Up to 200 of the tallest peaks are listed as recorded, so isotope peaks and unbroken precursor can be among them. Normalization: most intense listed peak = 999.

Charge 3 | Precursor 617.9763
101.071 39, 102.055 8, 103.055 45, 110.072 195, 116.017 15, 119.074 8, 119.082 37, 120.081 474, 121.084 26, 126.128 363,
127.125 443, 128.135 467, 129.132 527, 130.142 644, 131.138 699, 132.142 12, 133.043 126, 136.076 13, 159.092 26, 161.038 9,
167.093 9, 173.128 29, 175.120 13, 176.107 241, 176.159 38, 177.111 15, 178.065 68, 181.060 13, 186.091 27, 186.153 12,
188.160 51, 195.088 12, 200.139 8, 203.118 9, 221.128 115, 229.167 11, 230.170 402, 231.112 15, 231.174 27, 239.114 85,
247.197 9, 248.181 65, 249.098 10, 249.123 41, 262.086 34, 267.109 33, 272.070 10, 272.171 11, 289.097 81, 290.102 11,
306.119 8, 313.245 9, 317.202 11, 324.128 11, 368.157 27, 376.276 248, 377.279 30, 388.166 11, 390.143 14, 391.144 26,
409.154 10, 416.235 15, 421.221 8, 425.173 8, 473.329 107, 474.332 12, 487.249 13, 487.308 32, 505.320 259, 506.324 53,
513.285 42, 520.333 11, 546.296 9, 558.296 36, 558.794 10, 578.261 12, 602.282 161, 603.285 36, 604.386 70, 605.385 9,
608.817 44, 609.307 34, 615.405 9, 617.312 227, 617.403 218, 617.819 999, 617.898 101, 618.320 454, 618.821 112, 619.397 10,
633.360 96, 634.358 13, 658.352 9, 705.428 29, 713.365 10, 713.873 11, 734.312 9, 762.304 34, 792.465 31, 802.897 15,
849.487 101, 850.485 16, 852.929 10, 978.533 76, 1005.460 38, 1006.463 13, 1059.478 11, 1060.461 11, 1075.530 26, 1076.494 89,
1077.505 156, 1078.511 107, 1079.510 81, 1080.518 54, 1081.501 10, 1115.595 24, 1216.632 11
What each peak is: [(131.138, "reporter"), (130.142, "reporter"), (129.132, "reporter"), (120.081, "F immonium"), (128.135, "reporter"), (127.125, "reporter"), (230.170, "intact tag"), (126.128, "reporter"), (505.320, "y2"), (376.276, "y1"), (110.072, "H immonium"), (133.043, "C(cam) immonium"), (221.128, "a2"), (849.487, "y6"), (239.114, "internal TH"), (289.097, "internal C[Carbamidomethyl]Q"), (978.533, "y7"), (604.386, "y3"), (506.324, "y2 isotope"), (608.817, "y9++"), (249.123, "b2"), (101.071, "Q immonium"), (558.296, "y8++"), (262.086, "internal TC[Carbamidomethyl]"), (267.109, "internal HE"), (487.308, "y2-H2O"), (792.465, "y5"), (377.279, "y1 isotope"), (705.428, "y4"), (368.157, "internal THE"), (231.174, "intact tag isotope"), (121.084, "F immonium isotope"), (391.144, "b3-H2O"), (1115.595, "y8"), (850.485, "y6 isotope"), (416.235, "y6-H2O++"), (231.112, "b2-H2O"), (390.143, "internal TC[Carbamidomethyl]Q"), (132.142, "reporter isotope"), (324.128, "internal HEG"), (290.102, "internal C[Carbamidomethyl]Q isotope"), (1216.632, "y9"), (388.166, "internal C[Carbamidomethyl]QV"), (713.873, "y11-NH3++"), (1060.461, "b9"), (852.929, "y13++"), (409.154, "b3"), (249.098, "internal HE-H2O"), (558.794, "y8++ isotope"), (658.352, "y10++"), (605.385, "y3 isotope"), (306.119, "internal HEG-H2O"), (102.055, "E immonium")]
Proposed peptide: FTC[Carbamidomethyl]QVTHEGSTVEK[TMT6plex]
ID confidence: 99%
Theoretical neutral mass: 1850.9036 Da | Precursor error: +1.9 ppm | Backbone bonds with an ion: 13 of 13 | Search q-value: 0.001 | Neutral mass: 1850.907 Da | Residues the ladder does not order: none

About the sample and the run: The material is from Felis catus. Recorded for this sample: material: serum. Proteins were subjected to digestion with trypsin. Mass spectrometer: Q Exactive.